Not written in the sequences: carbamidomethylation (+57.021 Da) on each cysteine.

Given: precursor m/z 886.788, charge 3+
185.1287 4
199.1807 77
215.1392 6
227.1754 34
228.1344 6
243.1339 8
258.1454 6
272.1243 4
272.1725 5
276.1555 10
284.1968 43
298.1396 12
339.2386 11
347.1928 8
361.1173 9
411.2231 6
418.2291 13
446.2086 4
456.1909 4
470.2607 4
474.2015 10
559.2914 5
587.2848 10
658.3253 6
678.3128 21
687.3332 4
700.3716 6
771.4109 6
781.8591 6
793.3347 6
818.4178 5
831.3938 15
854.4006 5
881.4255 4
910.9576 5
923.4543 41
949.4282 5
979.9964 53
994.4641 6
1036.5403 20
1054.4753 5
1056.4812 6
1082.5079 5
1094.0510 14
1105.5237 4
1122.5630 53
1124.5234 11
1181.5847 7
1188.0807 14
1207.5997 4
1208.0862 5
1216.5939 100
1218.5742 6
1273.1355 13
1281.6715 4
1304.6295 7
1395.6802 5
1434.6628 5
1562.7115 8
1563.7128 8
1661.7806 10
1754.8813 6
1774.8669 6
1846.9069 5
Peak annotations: [(276.1555, "y2"), (347.1928, "y3"), (418.2291, "y4"), (678.3128, "y6"), (793.3347, "y7"), (949.4282, "y9"), (1105.5237, "y10"), (1304.6295, "y12"), (1562.7115, "y14"), (781.8591, "y14^2"), (1661.7806, "y15"), (831.3938, "y15^2"), (1774.8669, "y16"), (923.4543, "y17^2"), (979.9964, "y18^2"), (1036.5403, "y19^2"), (1094.0510, "y20^2"), (1122.5630, "y21^2"), (1188.0807, "y22^2"), (1216.5939, "y23^2"), (1273.1355, "y24^2"), (227.1754, "b2"), (284.1968, "b3"), (587.2848, "b6"), (700.3716, "b7"), (258.1454, "y2-H2O"), (1208.0862, "y23-NH3^2"), (199.1807, "a2"), (559.2914, "a6"), (185.1287, "int LA"), (272.1243, "int GVD"), (361.1173, "int GMGD"), (1563.7128, "y14 13C")]
Likeliest peptide: ILGMGDILALVEEAQRGVDMEAAEK
Est. probability: 99%
Modified residues: none | Theoretical neutral mass: 2657.3404 Da | Matched intensity: 77% | Backbone bonds with an ion: 19 of 24 | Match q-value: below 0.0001 | Source protein: Signal recognition particle protein (ffh, Q0K6Q5) | Protein positions: 302-326

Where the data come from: The sample was prepared from Cupriavidus necator H16. Sample details: strain: H16 (DSM 428); genome: GCA_000009285.2; material: whole cells; setting: chemostat steady state; medium: minimal medium, ammonium limitation (fructose carbon source); dilution rate: 0.20 per hour. The protein sample was treated with trypsin for digestion. Mass spectrometer Q Exactive HF, fragmentation HCD.